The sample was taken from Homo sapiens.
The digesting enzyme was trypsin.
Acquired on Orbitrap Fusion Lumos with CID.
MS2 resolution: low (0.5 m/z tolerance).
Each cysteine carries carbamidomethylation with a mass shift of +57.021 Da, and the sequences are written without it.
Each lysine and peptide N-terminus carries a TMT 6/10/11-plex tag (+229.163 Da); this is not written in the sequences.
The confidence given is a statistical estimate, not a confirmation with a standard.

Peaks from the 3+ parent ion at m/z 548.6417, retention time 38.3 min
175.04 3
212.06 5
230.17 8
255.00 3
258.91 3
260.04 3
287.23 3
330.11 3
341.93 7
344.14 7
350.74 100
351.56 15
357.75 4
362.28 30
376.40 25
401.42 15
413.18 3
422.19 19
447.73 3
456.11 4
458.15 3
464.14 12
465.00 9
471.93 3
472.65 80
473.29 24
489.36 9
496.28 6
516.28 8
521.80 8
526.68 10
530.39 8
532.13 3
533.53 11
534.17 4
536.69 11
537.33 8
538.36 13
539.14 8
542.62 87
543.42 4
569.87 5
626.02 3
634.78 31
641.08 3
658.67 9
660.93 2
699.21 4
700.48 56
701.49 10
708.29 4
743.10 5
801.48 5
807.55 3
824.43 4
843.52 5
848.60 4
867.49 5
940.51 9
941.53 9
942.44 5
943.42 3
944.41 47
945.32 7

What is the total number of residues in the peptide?
It contains 10 residues.

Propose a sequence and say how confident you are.
QNNQETPNLK (confidence 0.98)

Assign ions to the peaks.
  350.74 y4^2
  376.40 y1
  401.42 y5^2
  422.19 b5^2
  472.65 b6^2
  489.36 y2
  542.62 parent-H2O^3
  634.78 b9^2
  700.48 y4
  701.49 y4+i
  801.48 y5
  843.52 b5
  944.41 b6
  945.32 b6+i

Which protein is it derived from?
Polypeptide N-acetylgalactosaminyltransferase 14 (GALNT14, Q96FL9), residues 436 to 445.